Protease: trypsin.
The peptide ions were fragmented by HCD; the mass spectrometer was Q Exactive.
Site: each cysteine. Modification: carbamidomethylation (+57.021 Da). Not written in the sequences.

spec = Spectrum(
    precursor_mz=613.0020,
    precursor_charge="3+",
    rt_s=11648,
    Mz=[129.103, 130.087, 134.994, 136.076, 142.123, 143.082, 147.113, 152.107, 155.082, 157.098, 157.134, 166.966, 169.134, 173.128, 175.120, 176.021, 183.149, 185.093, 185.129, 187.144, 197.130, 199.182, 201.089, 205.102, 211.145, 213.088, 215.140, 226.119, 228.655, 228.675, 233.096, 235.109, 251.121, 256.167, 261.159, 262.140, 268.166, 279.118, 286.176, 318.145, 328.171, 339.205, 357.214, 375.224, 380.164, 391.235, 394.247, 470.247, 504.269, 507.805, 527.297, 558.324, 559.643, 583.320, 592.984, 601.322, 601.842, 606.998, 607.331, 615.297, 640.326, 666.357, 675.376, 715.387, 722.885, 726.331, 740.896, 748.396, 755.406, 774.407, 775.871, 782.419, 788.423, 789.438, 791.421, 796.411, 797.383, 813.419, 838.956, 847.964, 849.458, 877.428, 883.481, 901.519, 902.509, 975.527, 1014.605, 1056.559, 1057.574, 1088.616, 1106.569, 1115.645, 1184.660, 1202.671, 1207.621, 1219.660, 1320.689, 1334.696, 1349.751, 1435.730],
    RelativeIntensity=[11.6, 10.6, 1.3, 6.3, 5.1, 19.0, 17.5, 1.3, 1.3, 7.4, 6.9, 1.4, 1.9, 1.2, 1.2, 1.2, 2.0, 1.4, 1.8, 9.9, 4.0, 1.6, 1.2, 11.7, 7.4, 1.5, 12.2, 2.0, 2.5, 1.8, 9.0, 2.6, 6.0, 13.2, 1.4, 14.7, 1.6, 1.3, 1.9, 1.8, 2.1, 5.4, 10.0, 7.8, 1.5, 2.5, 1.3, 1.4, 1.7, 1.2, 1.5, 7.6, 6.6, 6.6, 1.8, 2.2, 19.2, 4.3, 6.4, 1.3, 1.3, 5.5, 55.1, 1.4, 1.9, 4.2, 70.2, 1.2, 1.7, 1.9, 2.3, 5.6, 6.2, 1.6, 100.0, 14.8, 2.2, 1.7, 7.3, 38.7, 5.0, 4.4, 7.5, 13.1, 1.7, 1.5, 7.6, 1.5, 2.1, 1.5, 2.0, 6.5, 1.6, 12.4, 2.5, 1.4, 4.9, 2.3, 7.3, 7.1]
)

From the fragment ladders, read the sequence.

The precursor m/z of 613.0020 at charge 3+ translates to a neutral mass of 1835.984 Da.

We read the y series from the C-terminus, starting from water plus a proton (19.018):
y1 147.113: +128.095 = K
y2 262.140: +115.027 = D
y3 375.224: +113.084 = L/I
y4 504.269: +129.045 = E
y6 788.423: +284.154 = a gap (could be Q + R, in either order)
y7 901.519: +113.096 = L/I
y8 1014.605: +113.086 = L/I
y9 1115.645: +101.040 = T
y10 1202.671: +87.026 = S
y11 1349.751: +147.080 = F
What remains between the final y ion and the whole peptide (MH+)? 487.24 = an open gap

From the N-terminus, the b series, with one proton (1.007) as its origin:
b2 143.082: +142.075 = tentatively A + A
b3 256.167: +113.085 = L/I
b4 357.214: +101.047 = T

Across the two ladders, b 357.214 to the complement of y 1349.751: 131.03 = M

From these steps alone: <142.075>LTMFSTLL<284.154>ELDK. L stands for leucine or isoleucine, which have the same mass.

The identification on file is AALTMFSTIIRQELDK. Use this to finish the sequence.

AA accounts for the 142.075 gap (calc. 142.074).
RQ accounts for the 284.154 gap (calc. 284.160).
Calculated mass 1835.982 Da; observed 1835.984 Da.

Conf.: very strong, 99%
Assignments: {"129.103": "y_1-H2O", "130.087": "y_1-NH3", "143.082": "b_2", "147.113": "y_1", "157.134": "internal-AL-CO", "185.129": "internal-AL", "187.144": "internal-LT-CO", "197.130": "internal-LT-H2O", "205.102": "internal-TM-CO", "215.140": "internal-LT", "233.096": "internal-TM", "235.109": "internal-FS", "251.121": "internal-MF-CO", "256.167": "b_3", "262.140": "y_2", "268.166": "internal-ALT-H2O", "279.118": "internal-MF", "286.176": "internal-ALT", "339.205": "b_4-H2O", "357.214": "b_4", "375.224": "y_3", "380.164": "internal-TMF", "470.247": "b_5-H2O", "504.269": "y_4", "507.805": "y_8^2", "527.297": "internal-IRQE", "558.324": "y_9^2", "601.842": "y_10^2", "606.998": "parent-H2O^3", "607.331": "parent-NH3^3", "615.297": "y_5-NH3", "675.376": "y_11^2", "722.885": "b_13-H2O^2", "740.896": "y_12^2", "782.419": "y_13-H2O^2", "788.423": "y_6", "791.421": "y_13^2", "838.956": "y_14-H2O^2", "847.964": "y_14^2", "883.481": "y_15^2", "901.519": "y_7", "1014.605": "y_8", "1115.645": "y_9", "1184.660": "y_10-H2O", "1202.671": "y_10", "1349.751": "y_11"}